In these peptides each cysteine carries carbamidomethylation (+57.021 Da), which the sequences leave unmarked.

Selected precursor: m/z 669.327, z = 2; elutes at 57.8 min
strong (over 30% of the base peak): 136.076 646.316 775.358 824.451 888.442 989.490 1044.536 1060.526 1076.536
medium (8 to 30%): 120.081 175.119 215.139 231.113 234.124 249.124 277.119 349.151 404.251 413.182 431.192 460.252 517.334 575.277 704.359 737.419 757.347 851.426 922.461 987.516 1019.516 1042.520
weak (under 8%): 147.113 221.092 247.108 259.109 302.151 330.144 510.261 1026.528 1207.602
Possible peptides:
1) NFGPAFEGETIR | high
Mods: none
Elemental formula: C60H88N16O19
Intensity explained: 16%
Bond coverage: 6 of 11
Order not shown by the fragments: N1-F2, E7-I11
What each peak is: {"175.119": "y1", "704.359": "y6", "851.426": "y7", "922.461": "y8", "1019.516": "y9", "510.261": "y9++", "1076.536": "y10", "234.124": "a2", "120.081": "imm F"}

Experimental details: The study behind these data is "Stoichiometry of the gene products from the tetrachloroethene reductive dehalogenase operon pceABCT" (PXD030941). Cleavage enzyme: trypsin. Acquisition instrument: Orbitrap Exploris 480.